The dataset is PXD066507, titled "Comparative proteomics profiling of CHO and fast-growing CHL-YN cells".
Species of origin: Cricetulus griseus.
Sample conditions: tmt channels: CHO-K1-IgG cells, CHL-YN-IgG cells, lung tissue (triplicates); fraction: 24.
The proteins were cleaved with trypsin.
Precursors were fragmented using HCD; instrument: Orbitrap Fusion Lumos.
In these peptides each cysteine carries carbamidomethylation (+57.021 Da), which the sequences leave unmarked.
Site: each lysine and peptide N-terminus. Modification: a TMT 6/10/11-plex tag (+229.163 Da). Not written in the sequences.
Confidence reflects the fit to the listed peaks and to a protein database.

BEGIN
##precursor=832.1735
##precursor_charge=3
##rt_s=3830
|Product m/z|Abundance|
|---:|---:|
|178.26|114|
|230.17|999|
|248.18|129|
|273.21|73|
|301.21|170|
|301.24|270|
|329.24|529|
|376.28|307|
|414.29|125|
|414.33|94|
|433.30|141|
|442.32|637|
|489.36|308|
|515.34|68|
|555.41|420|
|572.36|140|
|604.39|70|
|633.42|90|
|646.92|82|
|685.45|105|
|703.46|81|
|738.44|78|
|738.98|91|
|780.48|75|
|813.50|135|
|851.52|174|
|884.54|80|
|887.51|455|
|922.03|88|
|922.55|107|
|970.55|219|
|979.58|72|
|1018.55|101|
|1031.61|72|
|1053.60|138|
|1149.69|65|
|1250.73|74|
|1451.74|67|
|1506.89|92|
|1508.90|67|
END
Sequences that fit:
#1 VILPPGKELAMPGEDLK (99%)
Formula: C106[13C]12H199N22[15N]3O30S
Monoisotopic mass: 2493.4849 Da
Precursor error: +5.5 ppm
Matched intensity: 69%
Bond coverage: 11 of 16
Neutral mass: 2493.499 Da
Order taken from the database: P5-E8, P12-E14
Annotation: {"tag ion": 230.17, "b2": 442.32, "b1": 329.24, "y6": 887.51, "b3": 555.41, "y2": 489.36, "y1": 376.28, "a1": 301.24, "y14²⁺": 970.55, "internal-PPGKEL": 851.52, "y7": 1018.55, "a2": 414.33, "b10²⁺": 738.98, "y13²⁺": 922.03, "b8²⁺": 646.92, "b9²⁺": 703.46, "internal-PPGKE": 738.44, "y3": 604.39}